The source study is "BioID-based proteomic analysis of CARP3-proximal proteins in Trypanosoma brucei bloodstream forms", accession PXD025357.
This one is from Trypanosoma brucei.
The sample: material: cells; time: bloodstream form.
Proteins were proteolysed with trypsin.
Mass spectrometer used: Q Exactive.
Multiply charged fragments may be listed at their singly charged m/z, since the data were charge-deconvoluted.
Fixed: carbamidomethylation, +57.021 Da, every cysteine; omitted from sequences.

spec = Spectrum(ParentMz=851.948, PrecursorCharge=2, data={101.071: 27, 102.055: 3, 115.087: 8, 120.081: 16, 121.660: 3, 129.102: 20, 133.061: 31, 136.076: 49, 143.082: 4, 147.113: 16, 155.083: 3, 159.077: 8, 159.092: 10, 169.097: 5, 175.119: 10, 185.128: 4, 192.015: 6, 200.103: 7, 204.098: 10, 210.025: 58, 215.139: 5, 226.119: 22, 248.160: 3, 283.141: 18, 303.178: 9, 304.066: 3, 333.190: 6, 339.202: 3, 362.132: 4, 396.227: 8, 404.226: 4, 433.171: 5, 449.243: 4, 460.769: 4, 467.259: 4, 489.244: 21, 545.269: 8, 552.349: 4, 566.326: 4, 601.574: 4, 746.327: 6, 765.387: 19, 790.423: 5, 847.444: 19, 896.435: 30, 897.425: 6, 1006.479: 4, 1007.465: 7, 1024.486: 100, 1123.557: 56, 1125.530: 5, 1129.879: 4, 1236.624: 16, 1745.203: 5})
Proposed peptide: LAGPQLVQMYIGEGAR
Confidence in the match: 99%
Mods: none
Elemental formula: C75H123N21O22S
Calculated mass: 1701.8872 Da
Explained intensity: 58%
Bonds covered: 10 of 15
Source protein: Proteasome regulatory ATPase subunit 5 (Tb07.22O10.660, Q57XL9)
Protein positions: 256-271
Residues the ladder does not order: L1-A2, G3-P4, Y10-I11, G12-E13, G14-A15
Fragment matches:
imm Q 101.071
imm E 102.055
imm Y 136.076
internal-GP 155.083
y1 175.119
b2 185.128
internal-PQ 226.119
internal-GPQ 283.141
y3 303.178
b4 339.202
internal-GPQL 396.227
b5-18 449.243
b5 467.259
y5 489.244
internal-PQLVQ 566.326
y7 765.387
y8 896.435
y9-18 1006.479
y9-17 1007.465
y9 1024.486
y10 1123.557
y11 1236.624